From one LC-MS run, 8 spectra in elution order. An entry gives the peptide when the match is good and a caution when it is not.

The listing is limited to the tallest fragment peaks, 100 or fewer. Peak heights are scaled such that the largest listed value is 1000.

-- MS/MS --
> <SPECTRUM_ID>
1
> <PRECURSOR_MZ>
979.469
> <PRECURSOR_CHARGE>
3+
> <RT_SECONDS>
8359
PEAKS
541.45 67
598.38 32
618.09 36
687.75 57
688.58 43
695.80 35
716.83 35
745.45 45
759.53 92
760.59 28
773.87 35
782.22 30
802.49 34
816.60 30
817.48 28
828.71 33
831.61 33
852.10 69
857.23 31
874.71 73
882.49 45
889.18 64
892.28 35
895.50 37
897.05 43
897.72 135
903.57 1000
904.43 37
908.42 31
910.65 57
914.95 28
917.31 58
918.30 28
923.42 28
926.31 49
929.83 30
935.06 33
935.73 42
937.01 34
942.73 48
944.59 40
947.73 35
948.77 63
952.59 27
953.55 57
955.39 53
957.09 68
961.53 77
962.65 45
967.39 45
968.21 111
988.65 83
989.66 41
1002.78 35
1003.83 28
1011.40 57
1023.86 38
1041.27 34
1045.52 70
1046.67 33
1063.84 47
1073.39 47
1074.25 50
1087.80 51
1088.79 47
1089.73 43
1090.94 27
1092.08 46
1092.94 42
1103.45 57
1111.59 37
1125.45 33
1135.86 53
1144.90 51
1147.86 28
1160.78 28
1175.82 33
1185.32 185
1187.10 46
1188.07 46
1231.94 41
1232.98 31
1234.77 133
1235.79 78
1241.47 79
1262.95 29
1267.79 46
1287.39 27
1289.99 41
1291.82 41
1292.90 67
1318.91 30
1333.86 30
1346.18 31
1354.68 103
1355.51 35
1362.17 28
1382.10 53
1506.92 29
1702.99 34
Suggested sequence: no reliable match

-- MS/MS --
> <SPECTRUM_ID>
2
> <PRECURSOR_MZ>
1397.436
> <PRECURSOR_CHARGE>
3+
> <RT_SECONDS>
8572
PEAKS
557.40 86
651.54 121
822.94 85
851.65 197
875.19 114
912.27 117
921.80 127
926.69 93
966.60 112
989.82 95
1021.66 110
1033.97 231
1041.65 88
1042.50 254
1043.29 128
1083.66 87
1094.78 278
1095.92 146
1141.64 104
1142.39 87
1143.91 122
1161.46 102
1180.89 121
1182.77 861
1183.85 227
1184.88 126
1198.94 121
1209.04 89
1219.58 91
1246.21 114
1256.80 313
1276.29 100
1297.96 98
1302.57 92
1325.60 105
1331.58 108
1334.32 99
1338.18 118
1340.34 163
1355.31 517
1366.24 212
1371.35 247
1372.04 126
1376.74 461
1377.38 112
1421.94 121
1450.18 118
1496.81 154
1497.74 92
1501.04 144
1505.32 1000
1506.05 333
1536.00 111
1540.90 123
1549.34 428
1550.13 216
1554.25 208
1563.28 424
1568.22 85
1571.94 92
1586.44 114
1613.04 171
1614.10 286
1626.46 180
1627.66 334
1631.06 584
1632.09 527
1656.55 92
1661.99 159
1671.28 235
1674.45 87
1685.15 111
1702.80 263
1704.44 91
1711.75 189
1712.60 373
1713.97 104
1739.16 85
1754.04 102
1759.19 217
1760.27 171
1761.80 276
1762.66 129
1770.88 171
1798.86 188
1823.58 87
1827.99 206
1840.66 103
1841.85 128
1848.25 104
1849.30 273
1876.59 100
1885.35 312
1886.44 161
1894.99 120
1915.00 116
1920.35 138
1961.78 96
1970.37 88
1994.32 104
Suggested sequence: VVAILTGNGLKDPDTAISLLDNPIKPLPN[Deamidated]DKDSIIDYIK
Probability correct: 0.65
Close rivals: VVAILTGNGLKDPDTAISLLDN[Deamidated]PIKPLPNDKDSIIDYIK (0.15); something else (0.20)
Labelled peaks (top candidate):
y27^2	1505.32
b30^2	1549.34
y28^2	1563.28
y22^2	1256.80
y9	1094.78
y28^3 or y18^2	1042.50
y7	851.65
b31^2	1613.04
y9 iso1	1095.92
y5	651.54
y8	966.60
b33^2	1713.97
y34^2	1848.25

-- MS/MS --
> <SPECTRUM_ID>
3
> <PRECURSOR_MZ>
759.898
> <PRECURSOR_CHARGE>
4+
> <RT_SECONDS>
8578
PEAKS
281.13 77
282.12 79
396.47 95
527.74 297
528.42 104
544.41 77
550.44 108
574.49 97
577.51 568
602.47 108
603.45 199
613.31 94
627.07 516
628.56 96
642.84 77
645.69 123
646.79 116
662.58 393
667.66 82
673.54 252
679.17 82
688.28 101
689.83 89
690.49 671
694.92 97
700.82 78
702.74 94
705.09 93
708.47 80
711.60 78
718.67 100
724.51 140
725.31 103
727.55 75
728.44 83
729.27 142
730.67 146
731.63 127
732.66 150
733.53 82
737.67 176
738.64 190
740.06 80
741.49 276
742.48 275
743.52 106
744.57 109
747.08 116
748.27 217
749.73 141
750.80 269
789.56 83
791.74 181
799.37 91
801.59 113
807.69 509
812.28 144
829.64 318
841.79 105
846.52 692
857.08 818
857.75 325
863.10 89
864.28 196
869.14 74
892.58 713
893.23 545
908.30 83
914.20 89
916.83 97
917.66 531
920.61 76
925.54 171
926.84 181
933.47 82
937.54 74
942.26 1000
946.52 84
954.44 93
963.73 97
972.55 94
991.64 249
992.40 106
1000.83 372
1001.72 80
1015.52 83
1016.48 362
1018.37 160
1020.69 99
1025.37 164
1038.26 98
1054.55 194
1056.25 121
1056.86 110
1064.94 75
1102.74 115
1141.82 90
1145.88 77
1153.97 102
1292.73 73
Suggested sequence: RIQEVEGLEVVAVNDLTDDDMLAHLLK with an M+1 precursor
Probability correct: 0.85
Close rivals: something else (0.15)
Intensity explained: 28%; Order not shown by the fragments: R1-G7, N14-K27
Labelled peaks:
y17^2	942.26
y15^2	857.08
y16^2	892.58
b10^2	577.51
b11^2	627.07
y14^2	807.69
b12^2	662.58
b9	1054.55
b8	925.54
b7	812.28
y19^2	1056.25
a6	727.55

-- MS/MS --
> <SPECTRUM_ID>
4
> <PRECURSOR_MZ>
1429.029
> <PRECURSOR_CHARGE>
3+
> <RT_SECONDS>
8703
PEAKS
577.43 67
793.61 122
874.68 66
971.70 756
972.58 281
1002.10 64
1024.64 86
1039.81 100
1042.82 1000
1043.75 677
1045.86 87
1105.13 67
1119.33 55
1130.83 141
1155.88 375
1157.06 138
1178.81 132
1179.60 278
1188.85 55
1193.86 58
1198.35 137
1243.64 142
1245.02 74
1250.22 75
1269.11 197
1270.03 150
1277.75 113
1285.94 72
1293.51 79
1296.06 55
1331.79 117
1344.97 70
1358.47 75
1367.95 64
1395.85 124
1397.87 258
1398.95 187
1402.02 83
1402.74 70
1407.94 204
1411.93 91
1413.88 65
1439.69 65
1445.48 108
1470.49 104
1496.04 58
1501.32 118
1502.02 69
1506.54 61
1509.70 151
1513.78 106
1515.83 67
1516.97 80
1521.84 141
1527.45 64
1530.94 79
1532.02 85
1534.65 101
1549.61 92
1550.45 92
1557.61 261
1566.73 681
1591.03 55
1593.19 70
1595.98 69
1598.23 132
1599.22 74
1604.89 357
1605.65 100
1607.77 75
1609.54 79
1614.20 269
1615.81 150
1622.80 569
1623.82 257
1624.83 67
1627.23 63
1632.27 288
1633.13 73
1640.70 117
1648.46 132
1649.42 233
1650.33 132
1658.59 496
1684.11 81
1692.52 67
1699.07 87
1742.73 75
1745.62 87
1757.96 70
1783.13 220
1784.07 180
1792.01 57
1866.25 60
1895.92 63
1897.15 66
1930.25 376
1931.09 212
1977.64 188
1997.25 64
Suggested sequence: no peptide assigned

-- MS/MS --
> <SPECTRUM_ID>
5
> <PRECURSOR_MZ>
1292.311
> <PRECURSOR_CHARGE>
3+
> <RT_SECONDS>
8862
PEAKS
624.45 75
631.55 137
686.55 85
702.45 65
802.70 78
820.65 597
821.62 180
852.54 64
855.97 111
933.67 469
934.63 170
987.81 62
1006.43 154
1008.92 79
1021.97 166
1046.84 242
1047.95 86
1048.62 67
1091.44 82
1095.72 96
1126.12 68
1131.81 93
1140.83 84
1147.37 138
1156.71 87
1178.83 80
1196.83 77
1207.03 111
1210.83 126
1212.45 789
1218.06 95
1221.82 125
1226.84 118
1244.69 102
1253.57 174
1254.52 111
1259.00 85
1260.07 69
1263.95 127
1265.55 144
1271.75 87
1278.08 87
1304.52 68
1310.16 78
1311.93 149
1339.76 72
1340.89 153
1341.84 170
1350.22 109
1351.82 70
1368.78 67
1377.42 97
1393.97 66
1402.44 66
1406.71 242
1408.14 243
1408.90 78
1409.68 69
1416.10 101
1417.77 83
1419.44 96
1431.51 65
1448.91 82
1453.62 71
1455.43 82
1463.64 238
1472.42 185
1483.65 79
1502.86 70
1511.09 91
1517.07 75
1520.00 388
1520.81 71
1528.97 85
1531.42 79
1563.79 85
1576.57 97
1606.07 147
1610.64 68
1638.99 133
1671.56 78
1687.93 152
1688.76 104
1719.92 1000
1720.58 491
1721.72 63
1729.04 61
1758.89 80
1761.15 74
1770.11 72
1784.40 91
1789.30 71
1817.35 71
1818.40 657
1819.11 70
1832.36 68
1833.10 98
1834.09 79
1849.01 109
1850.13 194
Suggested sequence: QLPVPM[Oxidation]MNIVNGGSHSDAPIAFQ[Deamidated]EFMILPVGATTFK
Probability correct: 0.05
Close rivals: QLPVPMM[Oxidation]NIVN[Deamidated]GGSHSDAPIAFQEFMILPVGATTFK (0.05); QLPVPM[Oxidation]MNIVN[Deamidated]GGSHSDAPIAFQEFMILPVGATTFK (0.05); QLPVPM[Oxidation]MN[Deamidated]IVNGGSHSDAPIAFQEFMILPVGATTFK (0.05); something else (0.80)
Labelled peaks (top candidate):
y8	820.65
y9	933.67
y10	1046.84
y8 iso1	821.62
b11	1253.57
y9 iso1	934.63
y29^3	1021.97
y18^2	1006.43
b25-H2O^2	1340.89
y25^2	1311.93
b22^2	1147.37
b11 iso1	1254.52
y10 iso1	1047.95
y6	624.45
y26^2	1368.78

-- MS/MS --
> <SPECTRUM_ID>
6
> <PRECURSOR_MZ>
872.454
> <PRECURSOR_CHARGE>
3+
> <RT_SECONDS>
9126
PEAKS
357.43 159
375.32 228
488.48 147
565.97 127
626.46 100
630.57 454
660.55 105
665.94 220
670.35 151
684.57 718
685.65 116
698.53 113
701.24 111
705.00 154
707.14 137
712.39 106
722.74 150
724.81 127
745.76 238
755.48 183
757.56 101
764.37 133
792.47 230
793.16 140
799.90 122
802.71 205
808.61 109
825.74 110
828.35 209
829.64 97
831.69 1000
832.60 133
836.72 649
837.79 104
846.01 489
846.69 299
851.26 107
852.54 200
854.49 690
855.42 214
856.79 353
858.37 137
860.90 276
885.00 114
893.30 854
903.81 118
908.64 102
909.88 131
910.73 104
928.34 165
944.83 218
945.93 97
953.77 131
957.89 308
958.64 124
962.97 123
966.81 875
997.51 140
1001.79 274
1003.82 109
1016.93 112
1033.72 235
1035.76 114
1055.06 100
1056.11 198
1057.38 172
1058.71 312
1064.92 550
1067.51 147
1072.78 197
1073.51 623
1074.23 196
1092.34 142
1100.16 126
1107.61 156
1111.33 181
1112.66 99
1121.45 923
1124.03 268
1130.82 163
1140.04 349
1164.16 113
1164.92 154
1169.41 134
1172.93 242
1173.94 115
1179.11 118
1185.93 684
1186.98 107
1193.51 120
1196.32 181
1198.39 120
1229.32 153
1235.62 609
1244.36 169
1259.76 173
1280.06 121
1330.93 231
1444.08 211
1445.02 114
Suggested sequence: [Delta:H(2)C(2)]-SGRDALEVFEEAINNIM[Oxidation]PVLEVK
Probability correct: 0.60
Close rivals: something else (0.40)
Labelled peaks:
y7	831.69
b20^2	1121.45
b17^2	966.81
b16^2	893.30
y6	684.57
b8	854.49
b21^2	1185.93
b15^2	836.72
b19^2	1064.92
b11^2	630.57
y9	1058.71
b17-H2O^2	957.89
b9	1001.79
y10	1172.93
b12	1330.93
y3	375.32
b12^2	665.94
y8	944.83
b8 iso1	855.42
b7	755.48
b11	1259.76
b10	1130.82
y3-H2O	357.43
b13^2	722.74
y4	488.48
y7 iso1	832.60
b10^2	565.97
y6 iso1	685.65
y10 iso1	1173.94
b6	626.46
y8 iso1	945.93

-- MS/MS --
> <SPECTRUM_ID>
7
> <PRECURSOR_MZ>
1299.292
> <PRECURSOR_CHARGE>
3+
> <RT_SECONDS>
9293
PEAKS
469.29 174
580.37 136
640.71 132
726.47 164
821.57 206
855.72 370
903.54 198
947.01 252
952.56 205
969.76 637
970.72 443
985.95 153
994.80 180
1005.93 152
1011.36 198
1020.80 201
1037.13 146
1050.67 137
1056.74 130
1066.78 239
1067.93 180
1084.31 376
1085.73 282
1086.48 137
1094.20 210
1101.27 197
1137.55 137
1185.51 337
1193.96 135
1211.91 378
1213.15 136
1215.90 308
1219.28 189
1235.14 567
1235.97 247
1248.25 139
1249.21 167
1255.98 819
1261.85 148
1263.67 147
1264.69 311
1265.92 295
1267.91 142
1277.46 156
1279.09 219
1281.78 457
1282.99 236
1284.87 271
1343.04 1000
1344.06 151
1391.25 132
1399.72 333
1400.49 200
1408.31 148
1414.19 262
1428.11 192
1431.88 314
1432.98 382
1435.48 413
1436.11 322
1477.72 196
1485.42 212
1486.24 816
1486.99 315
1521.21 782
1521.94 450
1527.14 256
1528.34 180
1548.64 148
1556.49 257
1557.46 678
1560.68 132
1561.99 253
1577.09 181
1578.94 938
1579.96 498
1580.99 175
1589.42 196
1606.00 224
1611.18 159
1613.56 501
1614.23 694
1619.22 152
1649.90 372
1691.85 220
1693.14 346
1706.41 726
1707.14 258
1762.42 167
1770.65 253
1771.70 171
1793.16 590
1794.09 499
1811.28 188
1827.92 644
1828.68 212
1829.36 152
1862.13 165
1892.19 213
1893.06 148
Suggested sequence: IKNENANAATALTDVTTQFVTIFESMDN[Deamidated]EYMKER
Probability correct: 0.55
Close rivals: IKNENANAATALTDVTTQ[Deamidated]FVTIFESMDNEYMKER (0.15); something else (0.30)
Labelled peaks (top candidate):
y26^2 or b28^2	1521.21
y30^2	1706.41
y28^2	1614.23
y32^2	1827.92
y20^2	1235.14
y14	1794.09
y12	1579.96
y7	970.72
y24^2	1435.48
y11	1432.98
b12	1211.91
y6 or b8	855.72
y13	1693.14
y23^2	1399.72
y8	1085.73
b15	1527.14
y33^2	1892.19
y16^2	1020.80
b14	1428.11
b29-H2O^2	1577.09
b15 iso1	1528.34
y12 iso1	1580.99
b12-H2O	1193.96

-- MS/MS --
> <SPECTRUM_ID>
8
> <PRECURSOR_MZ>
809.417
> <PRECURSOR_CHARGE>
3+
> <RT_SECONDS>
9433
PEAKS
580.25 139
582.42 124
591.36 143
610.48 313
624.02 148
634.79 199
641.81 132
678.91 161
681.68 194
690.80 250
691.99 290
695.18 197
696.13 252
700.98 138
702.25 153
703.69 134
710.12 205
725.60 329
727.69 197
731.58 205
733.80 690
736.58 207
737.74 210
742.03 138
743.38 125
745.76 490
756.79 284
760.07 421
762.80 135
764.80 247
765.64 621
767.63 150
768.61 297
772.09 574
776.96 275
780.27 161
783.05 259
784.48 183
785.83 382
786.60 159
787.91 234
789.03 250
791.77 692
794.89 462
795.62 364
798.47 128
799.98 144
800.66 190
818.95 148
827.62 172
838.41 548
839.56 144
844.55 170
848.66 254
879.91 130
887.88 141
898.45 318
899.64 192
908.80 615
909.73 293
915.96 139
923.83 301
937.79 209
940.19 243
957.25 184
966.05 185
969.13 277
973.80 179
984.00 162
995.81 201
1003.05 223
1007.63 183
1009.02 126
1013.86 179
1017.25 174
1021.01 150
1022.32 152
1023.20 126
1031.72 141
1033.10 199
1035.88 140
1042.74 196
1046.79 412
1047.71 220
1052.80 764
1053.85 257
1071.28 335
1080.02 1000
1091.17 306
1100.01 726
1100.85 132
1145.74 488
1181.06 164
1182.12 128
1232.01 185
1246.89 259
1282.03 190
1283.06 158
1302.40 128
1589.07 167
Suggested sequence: N[Deamidated]IDGSKDISDVTKDVIDILDHL
Probability correct: 0.55
Close rivals: something else (0.45)
Labelled peaks:
b20^2	1080.02
y9	1052.80
y20^2	1100.01
y20^3	733.80
y7	838.41
b14^2	745.76
b11	1145.74
b15^2	794.89
b10	1046.79
y6	725.60
y5	610.48
b12	1246.89
y9 iso1	1053.85
y15^2	848.66
b10 iso1	1047.71
y8	937.79
b7	731.58
y11	1282.03
b8	844.55
b15	1589.07
y11 iso1	1283.06
b19^2	1022.32
b12^2	624.02
y7 iso1	839.56
y11^2	641.81

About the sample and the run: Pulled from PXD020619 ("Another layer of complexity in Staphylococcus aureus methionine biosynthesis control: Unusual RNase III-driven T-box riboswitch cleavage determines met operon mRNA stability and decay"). Organism(s): Staphylococcus aureus subsp. aureus str. Newman. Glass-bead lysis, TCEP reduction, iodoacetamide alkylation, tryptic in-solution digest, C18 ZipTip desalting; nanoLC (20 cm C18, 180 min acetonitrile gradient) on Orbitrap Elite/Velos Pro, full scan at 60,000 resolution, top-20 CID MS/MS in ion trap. Recorded for this sample: strain: Newman; material: cells; medium: chemically defined medium without methionine; treatment: methionine addition after methionine deprivation; dose: 10 mM methionine; time: 60 min after methionine addition; method: Orbitrap Elite, label-free. Peptides were generated by digestion with trypsin. MS2 fragmentation method: CID. Fragment m/z values are accurate only to about 0.5.